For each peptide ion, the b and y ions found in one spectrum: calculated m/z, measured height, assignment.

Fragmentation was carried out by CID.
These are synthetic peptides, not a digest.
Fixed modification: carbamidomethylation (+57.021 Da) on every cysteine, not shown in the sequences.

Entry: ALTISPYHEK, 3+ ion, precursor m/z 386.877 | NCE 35
1. (185.128 5) "b(2)"
2. (380.685 100) "y(6)^2"
3. (437.227 3) "y(7)^2"
4. (486.292 4) "b(5)"
5. (487.751 42) "y(8)^2"

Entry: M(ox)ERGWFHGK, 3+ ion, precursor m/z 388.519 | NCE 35
1. (204.134 29) "y(2)"
2. (244.634 29) "y(4)^2"
3. (337.674 14) "y(5)^2"
4. (338.647 57) "b(5)^2"
5. (341.193 71) "y(3)"
6. (366.185 14) "y(6)^2"
7. (412.181 14) "b(6)^2"
8. (444.235 100) "y(7)^2"
9. (480.711 29) "b(7)^2"
10. (488.262 86) "y(4)"
11. (490.208 14) "b(4)"
12. (509.222 86) "b(8)^2"
13. (676.287 29) "b(5)"

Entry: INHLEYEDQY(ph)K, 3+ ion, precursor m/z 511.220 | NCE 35
1. (147.113 2) "y(1)"
2. (183.100 3) "b(3)^2"
3. (228.134 1) "b(2)"
4. (259.604 4) "y(3)^2"
5. (304.164 10) "b(5)^2"
6. (317.118 17) "y(4)^2"
7. (365.193 7) "b(3)"
8. (381.639 9) "y(5)^2"
9. (385.695 18) "b(6)^2"
10. (390.142 21) "y(2)"
11. (450.217 54) "b(7)^2"
12. (463.171 56) "y(6)^2"
13. (478.277 11) "b(4)"
14. (518.201 10) "y(3)"
15. (527.692 1) "y(7)^2"
16. (571.759 5) "b(9)^2"
17. (584.234 2) "y(8)^2"
18. (607.320 48) "b(5)"
19. (633.228 100) "y(4)"
20. (652.763 5) "y(9)^2"
21. (693.274 4) "b(10)^2"
22. (709.785 19) "y(10)^2"
23. (762.271 21) "y(5)"
24. (770.383 25) "b(6)"
25. (899.426 12) "b(7)"
26. (925.334 8) "y(6)"
27. (1014.453 1) "b(8)"

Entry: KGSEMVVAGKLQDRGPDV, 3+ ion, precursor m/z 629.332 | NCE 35
1. (186.124 2) "b(2)"
2. (329.661 1) "y(6)^2"
3. (330.166 2) "y(3)"
4. (366.191 1) "b(7)^2"
5. (387.187 2) "y(4)"
6. (401.710 1) "b(8)^2"
7. (402.198 2) "b(4)"
8. (450.233 5) "y(8)^2"
9. (494.268 12) "b(10)^2"
10. (514.280 7) "y(9)^2"
11. (533.239 5) "b(5)"
12. (542.791 14) "y(10)^2"
13. (543.289 24) "y(5)"
14. (550.810 9) "b(11)^2"
15. (578.309 14) "y(11)^2"
16. (614.840 4) "b(12)^2"
17. (632.307 3) "b(6)"
18. (658.315 15) "y(6)"
19. (672.353 16) "b(13)^2"
20. (677.378 9) "y(13)^2"
21. (731.376 11) "b(7)"
22. (742.898 17) "y(14)^2"
23. (750.404 8) "b(14)^2"
24. (778.914 4) "b(15)^2"
25. (786.374 25) "y(7)"
26. (802.413 10) "b(8)"
27. (807.419 4) "y(15)^2"
28. (827.441 7) "b(16)^2"
29. (850.935 18) "y(16)^2"
30. (859.434 10) "b(9)"
31. (879.446 100) "y(17)^2"
32. (884.954 3) "b(17)^2"
33. (899.458 25) "y(8)"
34. (987.529 9) "b(10)"
35. (1027.553 2) "y(9)"
36. (1084.575 6) "y(10)"
37. (1155.612 5) "y(11)"
38. (1254.680 2) "y(12)"

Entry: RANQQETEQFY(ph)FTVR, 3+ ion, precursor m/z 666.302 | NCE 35
1. (235.627 1) "b(4)^2"
2. (261.655 1) "y(4)^2"
3. (274.187 14) "y(2)"
4. (299.656 1) "b(5)^2"
5. (342.188 3) "b(3)"
6. (364.178 6) "b(6)^2"
7. (375.235 9) "y(3)"
8. (383.170 1) "y(5)^2"
9. (414.702 8) "b(7)^2"
10. (456.704 41) "y(6)^2"
11. (470.247 35) "b(4)"
12. (479.223 16) "b(8)^2"
13. (520.734 56) "y(7)^2"
14. (522.303 32) "y(4)"
15. (543.252 25) "b(9)^2"
16. (585.255 18) "y(8)^2"
17. (598.306 13) "b(5)"
18. (616.786 100) "b(10)^2"
19. (635.779 21) "y(9)^2"
20. (700.300 4) "y(10)^2"
21. (727.348 27) "b(6)"
22. (738.301 41) "b(11)^2"
23. (764.329 4) "y(11)^2"
24. (765.333 86) "y(5)"
25. (811.835 6) "b(12)^2"
26. (828.396 22) "b(7)"
27. (862.359 35) "b(13)^2"
28. (885.380 2) "y(13)^2"
29. (912.402 68) "y(6)"
30. (920.899 1) "y(14)^2"
31. (957.438 38) "b(8)"
32. (1040.460 13) "y(7)"
33. (1085.497 18) "b(9)"
34. (1169.503 4) "y(8)"
35. (1270.550 3) "y(9)"

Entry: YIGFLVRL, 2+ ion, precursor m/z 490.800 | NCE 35
1. (277.155 32) "b(2)"
2. (288.203 5) "y(2)"
3. (334.176 4) "b(3)"
4. (387.271 10) "y(3)"
5. (425.253 18) "b(7)^2"
6. (481.245 23) "b(4)"
7. (500.355 14) "y(4)"
8. (594.329 5) "b(5)"
9. (647.424 4) "y(5)"
10. (693.397 3) "b(6)"
11. (704.445 100) "y(6)"
12. (817.529 2) "y(7)"
13. (849.498 3) "b(7)"